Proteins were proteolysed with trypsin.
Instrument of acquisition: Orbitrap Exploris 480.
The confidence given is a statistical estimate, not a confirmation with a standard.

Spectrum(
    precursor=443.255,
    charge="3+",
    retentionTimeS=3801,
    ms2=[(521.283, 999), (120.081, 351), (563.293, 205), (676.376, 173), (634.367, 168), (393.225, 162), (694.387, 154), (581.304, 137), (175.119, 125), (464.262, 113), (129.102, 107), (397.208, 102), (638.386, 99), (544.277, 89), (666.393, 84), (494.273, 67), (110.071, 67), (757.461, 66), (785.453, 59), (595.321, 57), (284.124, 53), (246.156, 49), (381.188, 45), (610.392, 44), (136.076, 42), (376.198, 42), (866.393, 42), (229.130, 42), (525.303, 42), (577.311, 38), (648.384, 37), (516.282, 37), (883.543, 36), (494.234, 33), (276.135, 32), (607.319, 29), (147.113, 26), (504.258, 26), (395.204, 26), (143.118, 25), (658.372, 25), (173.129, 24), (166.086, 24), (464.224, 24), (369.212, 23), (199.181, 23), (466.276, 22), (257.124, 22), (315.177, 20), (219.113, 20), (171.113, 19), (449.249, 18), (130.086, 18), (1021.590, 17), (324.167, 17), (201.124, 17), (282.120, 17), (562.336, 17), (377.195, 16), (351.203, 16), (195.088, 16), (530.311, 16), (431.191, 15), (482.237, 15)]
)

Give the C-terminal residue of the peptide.
Arginine, i.e. R.

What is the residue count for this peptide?
Residue count: 13.

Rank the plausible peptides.
VSHGLSLLGAFAR
Chance of being right: 0.99

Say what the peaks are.
imm. H at 110.071, imm. F at 120.081, GL-CO internal at 143.118, GL internal at 171.113, LS-CO internal at 173.129, y1 at 175.119, HG internal at 195.088, LS internal at 201.124, AF internal at 219.113, y2-NH3 at 229.130, y2 at 246.156, GAF internal at 276.135, SHG internal at 282.120, b3 at 324.167, y3-NH3 at 376.198, b4 at 381.188, y3 at 393.225, SHGL internal at 395.204, y4 at 464.262, a5 at 466.276, b5 at 494.273, y5-NH3 at 504.258, y5 at 521.283, b6-H2O at 563.293, b6 at 581.304, y6 at 634.367, a7 at 666.393, b7-H2O at 676.376, b7 at 694.387

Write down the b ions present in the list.
b3, b4, b5, b6 and b7.

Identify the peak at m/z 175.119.
That peak, m/z 175.119, is y1: the last residue (R), charge 1+.